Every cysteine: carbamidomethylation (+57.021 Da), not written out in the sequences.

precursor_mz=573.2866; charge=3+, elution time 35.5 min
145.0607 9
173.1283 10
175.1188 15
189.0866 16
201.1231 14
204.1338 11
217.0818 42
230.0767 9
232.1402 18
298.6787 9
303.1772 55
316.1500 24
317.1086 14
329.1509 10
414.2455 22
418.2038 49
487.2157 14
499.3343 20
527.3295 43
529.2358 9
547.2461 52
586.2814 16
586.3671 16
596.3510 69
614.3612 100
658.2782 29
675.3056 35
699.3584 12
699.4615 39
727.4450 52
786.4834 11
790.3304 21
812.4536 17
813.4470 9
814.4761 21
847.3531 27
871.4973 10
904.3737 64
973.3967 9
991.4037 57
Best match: RSLGLSLSGGDQEDAGR (prob. 99%)
Precursor mass error: -0.7 ppm
Backbone bonds with an ion: 13 of 16
Observed mass: 1716.838 Da
Explained peaks: [(145.0607, "int SG"), (173.1283, "int SL-CO"), (175.1188, "y1"), (201.1231, "int SL"), (230.0767, "int GGD"), (232.1402, "y2"), (298.6787, "b6-H2O++"), (303.1772, "y3"), (317.1086, "int SGGD"), (329.1509, "y6-H2O++"), (414.2455, "b4"), (418.2038, "y4"), (499.3343, "a5"), (527.3295, "b5"), (529.2358, "y5-H2O"), (547.2461, "y5"), (586.3671, "a6"), (596.3510, "b6-H2O"), (614.3612, "b6"), (658.2782, "y6-NH3"), (675.3056, "y6"), (727.4450, "b7"), (786.4834, "a8"), (790.3304, "y7"), (814.4761, "b8"), (847.3531, "y8"), (871.4973, "b9"), (904.3737, "y9"), (973.3967, "y10-H2O"), (991.4037, "y10")]

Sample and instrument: Organism(s): Homo sapiens. The fragmentation method was HCD.